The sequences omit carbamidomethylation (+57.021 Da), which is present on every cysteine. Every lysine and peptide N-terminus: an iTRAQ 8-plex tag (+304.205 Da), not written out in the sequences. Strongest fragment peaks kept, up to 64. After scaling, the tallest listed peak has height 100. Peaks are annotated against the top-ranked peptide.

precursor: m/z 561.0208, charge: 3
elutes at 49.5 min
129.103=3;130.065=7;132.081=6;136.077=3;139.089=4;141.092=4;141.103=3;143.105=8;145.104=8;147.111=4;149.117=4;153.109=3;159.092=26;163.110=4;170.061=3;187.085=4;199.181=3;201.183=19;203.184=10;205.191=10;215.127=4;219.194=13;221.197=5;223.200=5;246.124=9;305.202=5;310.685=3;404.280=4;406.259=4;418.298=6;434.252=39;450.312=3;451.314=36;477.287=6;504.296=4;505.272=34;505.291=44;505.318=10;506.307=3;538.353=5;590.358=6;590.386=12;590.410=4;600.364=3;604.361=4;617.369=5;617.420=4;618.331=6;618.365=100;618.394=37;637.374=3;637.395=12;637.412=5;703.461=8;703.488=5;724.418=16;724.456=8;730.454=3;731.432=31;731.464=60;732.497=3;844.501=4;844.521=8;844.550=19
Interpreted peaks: imm(W) (159.09), y2-NH3 2+ (310.69), a1 (406.26), b1 (434.25), y1 (451.31), a2 (477.29), b2 (505.29), a3 (590.39), b3-H2O (600.36), b3 (618.37), y2 (637.40), a4 (703.46), y3 (724.42), b4 (731.46), b5 (844.55)
ID: EALLLLSWK - very strong, 99%
Elemental formula: C66[13C]14H133N17[15N]2O19
Monoisotopic mass: 1680.0436 Da
Error: -1.8 ppm
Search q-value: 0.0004
Species: Felis catus
Precursor neutral mass: 1680.041 Da
Residues whose order the peaks leave open: none

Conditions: Organism(s): Felis catus. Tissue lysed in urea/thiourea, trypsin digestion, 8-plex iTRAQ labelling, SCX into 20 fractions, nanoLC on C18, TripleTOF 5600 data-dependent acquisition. Digestion of the proteins employed trypsin. Measured on TripleTOF 5600.